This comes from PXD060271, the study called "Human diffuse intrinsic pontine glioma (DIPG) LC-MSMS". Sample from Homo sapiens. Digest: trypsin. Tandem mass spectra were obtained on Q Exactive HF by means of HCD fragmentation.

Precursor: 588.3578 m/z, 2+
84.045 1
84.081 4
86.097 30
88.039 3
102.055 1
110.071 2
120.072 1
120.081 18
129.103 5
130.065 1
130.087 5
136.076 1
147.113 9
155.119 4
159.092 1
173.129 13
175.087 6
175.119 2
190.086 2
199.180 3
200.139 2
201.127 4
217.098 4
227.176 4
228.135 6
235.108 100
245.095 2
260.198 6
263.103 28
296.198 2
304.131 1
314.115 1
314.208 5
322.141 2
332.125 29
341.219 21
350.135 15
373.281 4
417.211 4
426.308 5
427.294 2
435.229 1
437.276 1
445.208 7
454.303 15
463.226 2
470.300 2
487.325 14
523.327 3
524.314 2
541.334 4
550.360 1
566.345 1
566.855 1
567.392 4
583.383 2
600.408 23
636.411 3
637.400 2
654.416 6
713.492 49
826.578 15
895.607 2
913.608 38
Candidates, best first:
  DFSILINLIK, confident
Elemental formula: C56H94N12O15; Calculated mass: 1174.6962 Da; Matched intensity: 84%; Backbone bonds with an ion: 8 of 9; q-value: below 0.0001; Protein's organism: Homo sapiens; Neutral mass: 1174.701 Da; Residues the ladder does not order: D1-F2
Interpreted peaks:
  84.081 immonium K-NH3
  86.097 immonium L/I
  88.039 a1
  120.081 immonium F
  129.103 y1-H2O
  130.087 y1-NH3
  147.113 y1
  199.180 int. IL-CO
  200.139 int. IN-CO
  227.176 int. IL
  228.135 int. IN
  235.108 a2
  245.095 b2-H2O
  260.198 y2
  263.103 b2
  296.198 int. SIL-H2O
  314.208 int. SIL
  322.141 a3
  332.125 b3-H2O
  341.219 int. LIN
  350.135 b3
  373.281 y3
  427.294 int. SILI
  445.208 b4-H2O
  454.303 int. ILIN
  470.300 y4-NH3
  487.325 y4
  583.383 y5-NH3
  600.408 y5
  713.492 y6
  826.578 y7
  895.607 y8-H2O
  913.608 y8